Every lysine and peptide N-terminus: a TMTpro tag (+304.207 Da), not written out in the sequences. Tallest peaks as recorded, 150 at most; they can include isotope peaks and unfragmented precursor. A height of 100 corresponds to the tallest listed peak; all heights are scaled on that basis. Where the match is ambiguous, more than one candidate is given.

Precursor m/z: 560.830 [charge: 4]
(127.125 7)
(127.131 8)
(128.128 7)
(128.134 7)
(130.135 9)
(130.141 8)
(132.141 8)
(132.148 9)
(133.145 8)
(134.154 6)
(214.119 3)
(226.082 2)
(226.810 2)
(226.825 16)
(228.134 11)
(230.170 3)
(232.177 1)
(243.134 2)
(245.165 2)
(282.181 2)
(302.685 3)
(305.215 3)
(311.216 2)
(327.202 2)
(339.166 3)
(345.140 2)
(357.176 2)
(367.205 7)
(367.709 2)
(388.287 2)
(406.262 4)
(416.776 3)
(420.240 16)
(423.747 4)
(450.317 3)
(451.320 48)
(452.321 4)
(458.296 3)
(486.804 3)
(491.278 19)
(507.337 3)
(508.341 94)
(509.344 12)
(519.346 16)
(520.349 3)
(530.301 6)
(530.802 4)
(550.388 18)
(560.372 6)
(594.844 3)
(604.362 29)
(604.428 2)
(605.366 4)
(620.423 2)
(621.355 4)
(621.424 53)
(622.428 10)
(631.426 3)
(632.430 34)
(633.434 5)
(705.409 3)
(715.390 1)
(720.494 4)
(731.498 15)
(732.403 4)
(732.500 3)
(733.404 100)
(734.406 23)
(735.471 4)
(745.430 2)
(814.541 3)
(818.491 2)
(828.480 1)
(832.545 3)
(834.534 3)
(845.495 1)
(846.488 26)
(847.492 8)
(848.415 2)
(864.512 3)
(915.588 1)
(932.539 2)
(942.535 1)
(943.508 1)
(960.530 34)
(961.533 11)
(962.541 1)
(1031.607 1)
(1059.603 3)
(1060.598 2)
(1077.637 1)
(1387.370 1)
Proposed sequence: TLLVTTGSEAVENAVK (confidence 0.99)
Explained intensity: 37% | Backbone bonds with an ion: 11 of 15 | Observed mass: 2239.291 Da | Order taken from the database: T6-S8, E9-V11
Peak identities:
- 127.125: reporter
- 127.131: reporter
- 128.128: reporter
- 128.134: reporter
- 130.135: reporter
- 130.141: reporter
- 132.141: reporter
- 132.148: reporter
- 133.145: reporter
- 134.154: reporter
- 305.215: cleaved tag
- 311.216: y3^2
- 345.140: internal GSEA
- 406.262: b1
- 451.320: y1
- 452.321: y1 M+1
- 519.346: b2
- 520.349: b2 M+1
- 550.388: y2
- 621.424: y3
- 622.428: y3 M+1
- 632.430: b3
- 633.434: b3 M+1
- 731.498: b4
- 732.500: b4 M+1
- 735.471: y4
- 814.541: b5-H2O
- 832.545: b5
- 864.512: y5
- 915.588: b6-H2O
- 1077.637: b8

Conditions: Protease for the digest: trypsin. Which instrument? Orbitrap Fusion Lumos.